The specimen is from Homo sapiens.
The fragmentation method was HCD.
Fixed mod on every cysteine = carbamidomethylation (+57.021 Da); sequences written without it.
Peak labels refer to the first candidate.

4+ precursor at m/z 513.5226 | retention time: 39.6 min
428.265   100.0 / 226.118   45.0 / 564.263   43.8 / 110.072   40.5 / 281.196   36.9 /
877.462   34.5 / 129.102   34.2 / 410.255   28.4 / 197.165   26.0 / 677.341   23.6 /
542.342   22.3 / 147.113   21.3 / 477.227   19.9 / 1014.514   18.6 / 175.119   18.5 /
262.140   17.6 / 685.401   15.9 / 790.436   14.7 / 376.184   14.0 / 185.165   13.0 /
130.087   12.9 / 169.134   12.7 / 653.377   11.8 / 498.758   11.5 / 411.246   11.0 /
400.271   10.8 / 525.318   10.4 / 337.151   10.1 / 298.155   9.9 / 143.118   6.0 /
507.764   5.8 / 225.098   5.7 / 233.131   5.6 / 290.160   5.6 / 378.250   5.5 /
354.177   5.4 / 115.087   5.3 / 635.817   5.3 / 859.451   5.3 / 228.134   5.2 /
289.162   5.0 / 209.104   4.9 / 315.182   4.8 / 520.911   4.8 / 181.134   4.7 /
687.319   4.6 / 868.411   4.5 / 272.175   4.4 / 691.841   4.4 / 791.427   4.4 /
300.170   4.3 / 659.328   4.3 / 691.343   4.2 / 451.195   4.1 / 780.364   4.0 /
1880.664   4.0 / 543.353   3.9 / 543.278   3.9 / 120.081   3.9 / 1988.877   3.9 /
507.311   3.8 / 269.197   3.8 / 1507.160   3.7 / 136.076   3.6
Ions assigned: y1 at 147.113, y2 at 262.140, y3 at 376.184, y4 at 477.227, y5 at 564.263, y6 at 677.341, y7 at 790.436, y8 at 877.462, y9 at 1014.514, y9²⁺ at 507.764, y10²⁺ at 543.278, y12²⁺ at 635.817, b2 at 315.182, b3 at 428.265, b4 at 525.318, b5 at 653.377, y1-H2O at 129.102, y1-NH3 at 130.087, y6-H2O at 659.328, y8-H2O at 859.451, y9-H2O²⁺ at 498.758, y13-NH3²⁺ at 691.343, b2-NH3 at 298.155, b3-H2O at 410.255, b4-H2O at 507.311, a3 at 400.271, internal AH at 209.104, internal HS at 225.098, internal PQ at 226.118, internal WL-CO at 272.175, internal WL at 300.170, internal PQQ at 354.177, immonium H at 110.072, y13-NH3²⁺+i at 691.841
Best candidate: KWLPQQNAAHSLLSTNDK
Confidence: 0.99
Mods: none | Formula: C90H143N27O28 | Intensity explained: 69% | Cleavages seen: 15 of 17 | From protein: Serine/threonine-protein phosphatase 2A 55 kDa regulatory subunit B gamma isoform (PPP2R2C, Q9Y2T4) | Species: Homo sapiens | Measured neutral mass: 2050.061 Da | Order taken from the database: K1-W2, N7-A8